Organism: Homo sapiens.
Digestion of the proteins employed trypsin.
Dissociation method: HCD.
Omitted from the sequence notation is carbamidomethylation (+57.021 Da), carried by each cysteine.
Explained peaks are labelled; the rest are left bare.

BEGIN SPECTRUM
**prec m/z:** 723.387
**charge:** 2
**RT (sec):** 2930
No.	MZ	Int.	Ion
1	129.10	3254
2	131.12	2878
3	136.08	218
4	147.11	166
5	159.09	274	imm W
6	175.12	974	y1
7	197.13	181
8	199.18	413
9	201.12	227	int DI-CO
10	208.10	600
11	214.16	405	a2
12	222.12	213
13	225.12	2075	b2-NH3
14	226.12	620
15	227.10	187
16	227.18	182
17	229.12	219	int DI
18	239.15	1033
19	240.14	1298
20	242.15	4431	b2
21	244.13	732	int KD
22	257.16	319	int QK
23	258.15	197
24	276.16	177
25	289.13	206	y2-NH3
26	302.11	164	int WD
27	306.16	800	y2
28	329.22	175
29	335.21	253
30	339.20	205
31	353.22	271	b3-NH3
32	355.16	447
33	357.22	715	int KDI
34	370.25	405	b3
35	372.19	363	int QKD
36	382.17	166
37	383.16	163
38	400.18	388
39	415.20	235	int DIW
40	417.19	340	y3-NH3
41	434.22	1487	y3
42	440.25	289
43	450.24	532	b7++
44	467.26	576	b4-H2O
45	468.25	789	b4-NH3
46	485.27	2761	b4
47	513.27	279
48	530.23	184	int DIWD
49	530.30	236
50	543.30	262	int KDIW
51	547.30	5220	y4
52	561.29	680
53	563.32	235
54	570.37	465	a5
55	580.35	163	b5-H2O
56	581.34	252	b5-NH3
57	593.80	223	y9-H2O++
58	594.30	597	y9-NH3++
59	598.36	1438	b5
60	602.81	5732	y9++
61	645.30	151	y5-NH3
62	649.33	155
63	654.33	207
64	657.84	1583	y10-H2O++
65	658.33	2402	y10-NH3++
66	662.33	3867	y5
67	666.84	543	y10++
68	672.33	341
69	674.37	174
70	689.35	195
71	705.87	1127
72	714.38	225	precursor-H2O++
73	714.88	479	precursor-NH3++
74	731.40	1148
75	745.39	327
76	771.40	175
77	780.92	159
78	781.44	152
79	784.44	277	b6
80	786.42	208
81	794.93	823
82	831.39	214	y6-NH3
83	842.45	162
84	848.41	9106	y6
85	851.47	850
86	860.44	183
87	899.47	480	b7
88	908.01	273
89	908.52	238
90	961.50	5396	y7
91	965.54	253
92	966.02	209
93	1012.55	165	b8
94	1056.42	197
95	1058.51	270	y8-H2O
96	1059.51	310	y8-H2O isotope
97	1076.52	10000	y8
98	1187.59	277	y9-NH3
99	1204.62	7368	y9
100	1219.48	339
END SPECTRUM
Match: LQKDIWDIQMR - 99%
PTMs: none; Monoisotopic mass: 1444.7497 Da; Share of listed intensity explained: 77%; Cleavages seen: 10 of 10; Protein: Guanylate-binding protein 2 (GBP2, P32456); Position in protein: 570-580; Taxon: Homo sapiens; Observed mass: 1444.759 Da; Residues the ladder does not order: none